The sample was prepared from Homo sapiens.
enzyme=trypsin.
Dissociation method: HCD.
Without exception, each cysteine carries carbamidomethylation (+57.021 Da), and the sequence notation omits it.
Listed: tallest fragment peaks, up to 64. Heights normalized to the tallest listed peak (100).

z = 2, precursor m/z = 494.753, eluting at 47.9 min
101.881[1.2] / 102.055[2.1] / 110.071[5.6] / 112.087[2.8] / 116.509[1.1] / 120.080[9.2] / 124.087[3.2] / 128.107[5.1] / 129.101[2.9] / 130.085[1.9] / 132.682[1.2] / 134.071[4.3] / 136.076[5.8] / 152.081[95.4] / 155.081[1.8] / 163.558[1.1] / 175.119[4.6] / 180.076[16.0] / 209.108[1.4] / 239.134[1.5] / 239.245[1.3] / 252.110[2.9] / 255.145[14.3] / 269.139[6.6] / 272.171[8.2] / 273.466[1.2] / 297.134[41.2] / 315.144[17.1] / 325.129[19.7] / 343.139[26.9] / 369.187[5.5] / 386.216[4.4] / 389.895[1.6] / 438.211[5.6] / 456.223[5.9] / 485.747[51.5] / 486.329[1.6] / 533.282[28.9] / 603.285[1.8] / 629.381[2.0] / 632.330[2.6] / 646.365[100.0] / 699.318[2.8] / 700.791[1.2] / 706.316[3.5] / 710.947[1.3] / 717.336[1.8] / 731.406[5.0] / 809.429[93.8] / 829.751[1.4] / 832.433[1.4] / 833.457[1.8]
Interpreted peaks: y1 at 175.119, y2 at 272.171, y3 at 386.216, y4 at 533.282, y5 at 646.365, y6 at 809.429, b1 at 180.076, b2 at 343.139, b3 at 456.223, b5 at 717.336, y2-NH3 at 255.145, y3-NH3 at 369.187, b2-H2O at 325.129, b3-H2O at 438.211, b5-H2O at 699.318, a1 at 152.081, a2 at 315.144, precursor-H2O^2 at 485.747, immonium H at 110.071, immonium R-NH3 at 112.087, immonium F at 120.080, immonium Y at 136.076
First choice: (ac)-HYIFNPR [secure, 99%]
Modifications: acetylation on the N-terminus; Monoisotopic mass: 987.4927 Da; Matched intensity: 83%; Cleavages seen: 6 of 6; Taxon: Homo sapiens; Neutral mass: 987.491 Da; Order not shown by the fragments: none